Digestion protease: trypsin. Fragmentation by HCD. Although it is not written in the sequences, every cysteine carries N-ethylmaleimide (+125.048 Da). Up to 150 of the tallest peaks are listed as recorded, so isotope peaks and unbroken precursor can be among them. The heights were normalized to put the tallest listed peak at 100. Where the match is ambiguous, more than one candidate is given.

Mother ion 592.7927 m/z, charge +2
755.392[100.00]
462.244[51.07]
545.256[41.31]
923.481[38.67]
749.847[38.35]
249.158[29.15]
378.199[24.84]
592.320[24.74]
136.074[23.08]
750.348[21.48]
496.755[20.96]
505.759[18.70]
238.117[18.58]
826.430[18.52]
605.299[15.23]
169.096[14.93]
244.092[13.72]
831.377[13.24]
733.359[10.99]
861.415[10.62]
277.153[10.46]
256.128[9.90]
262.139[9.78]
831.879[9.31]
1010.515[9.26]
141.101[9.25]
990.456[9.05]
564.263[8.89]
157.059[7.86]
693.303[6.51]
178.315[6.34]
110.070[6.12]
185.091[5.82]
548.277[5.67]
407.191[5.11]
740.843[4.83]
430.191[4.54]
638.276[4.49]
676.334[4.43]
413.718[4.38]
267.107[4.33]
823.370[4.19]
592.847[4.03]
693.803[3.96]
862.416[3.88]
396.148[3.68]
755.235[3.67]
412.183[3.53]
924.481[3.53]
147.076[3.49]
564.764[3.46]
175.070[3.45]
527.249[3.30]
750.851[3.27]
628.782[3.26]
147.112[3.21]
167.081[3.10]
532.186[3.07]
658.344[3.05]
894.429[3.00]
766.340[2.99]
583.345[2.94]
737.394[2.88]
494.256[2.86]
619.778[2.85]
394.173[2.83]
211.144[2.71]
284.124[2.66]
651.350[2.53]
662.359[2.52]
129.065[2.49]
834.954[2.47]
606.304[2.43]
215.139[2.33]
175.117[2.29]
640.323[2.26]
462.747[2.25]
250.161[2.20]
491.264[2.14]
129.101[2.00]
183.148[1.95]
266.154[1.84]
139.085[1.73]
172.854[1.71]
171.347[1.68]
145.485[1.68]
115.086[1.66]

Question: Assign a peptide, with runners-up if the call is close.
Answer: SSSPAPLPADDK
Conf.: very high, 99%
Other candidates: -

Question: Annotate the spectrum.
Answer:
mz,ion
755.392,y7
462.244,y9^2
545.256,y5
923.481,y9
378.199,y7^2
496.755,y10-18^2
505.759,y10^2
238.117,int SPA-18
826.430,y8
169.096,int PA
244.092,b3-18
256.128,int SPA
262.139,y2
1010.515,y10
141.101,int PA-28
157.059,b2-18
185.091,int SP
430.191,b5
413.718,y8^2
412.183,b5-18
924.481,y9+i
147.076,a2
175.070,b2
527.249,b6
147.112,y1
167.081,int SP-18
658.344,y6
494.256,int PLPAD
211.144,int PL
284.124,int PAD
640.323,b7
462.747,y9^2+i
129.101,y1-18
183.148,int PL-28